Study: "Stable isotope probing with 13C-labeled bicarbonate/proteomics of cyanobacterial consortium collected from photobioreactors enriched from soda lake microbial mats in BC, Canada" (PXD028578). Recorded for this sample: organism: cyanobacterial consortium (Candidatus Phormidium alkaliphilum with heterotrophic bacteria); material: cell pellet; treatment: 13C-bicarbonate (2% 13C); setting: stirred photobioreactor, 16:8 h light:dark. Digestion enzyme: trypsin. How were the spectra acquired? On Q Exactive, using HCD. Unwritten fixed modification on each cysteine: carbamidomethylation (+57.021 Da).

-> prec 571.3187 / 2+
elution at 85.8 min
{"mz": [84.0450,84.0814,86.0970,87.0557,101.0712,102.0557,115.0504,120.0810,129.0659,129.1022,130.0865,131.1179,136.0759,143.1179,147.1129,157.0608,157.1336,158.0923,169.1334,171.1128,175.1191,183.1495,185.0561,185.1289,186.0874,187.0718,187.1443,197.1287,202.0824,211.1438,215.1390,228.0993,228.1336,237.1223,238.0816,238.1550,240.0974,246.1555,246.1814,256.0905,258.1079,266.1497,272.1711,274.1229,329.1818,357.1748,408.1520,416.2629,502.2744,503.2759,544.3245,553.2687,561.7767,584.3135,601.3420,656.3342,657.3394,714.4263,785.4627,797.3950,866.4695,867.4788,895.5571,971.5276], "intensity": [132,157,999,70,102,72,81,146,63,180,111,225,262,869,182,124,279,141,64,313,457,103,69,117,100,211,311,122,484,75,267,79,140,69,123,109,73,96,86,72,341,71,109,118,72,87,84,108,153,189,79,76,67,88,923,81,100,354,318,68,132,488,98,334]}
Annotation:
- 175.12: y1+ +R
- 246.16: y2+ +A
- 416.26: y4+ +GL
- 544.32: y5+ +Q
- 601.34: y6+ +G
- 714.43: y7+ +I
- 785.46: y8+ +A
- 971.53: y10+ +GE
- 171.11: b2+ +AV
- 228.13: b3+ +G
- 357.17: b4+ +E
- 158.09: y1-NH3+
- 584.31: y6-NH3+
- 143.12: a2+
- 329.18: a4+
- 157.13: internal-AI-CO
- 185.13: internal-AI
- 186.09: internal-GQ
- 187.07: internal-GE
- 240.10: internal-GEA-H2O
- 258.11: internal-GEA
- 84.05: immonium E-H2O
- 86.10: immonium L/I
- 101.07: immonium Q
- 102.06: immonium E
Top hit: AVGEAIGQGLAR (confidence 99%)
Molecular formula: C48H84N16O16 | Calculated monoisotopic mass: 1140.6251 Da | Mass error: -2.0 ppm | Matched intensity: 55% | Bonds covered: 9 of 11 | Precursor neutral mass: 1140.623 Da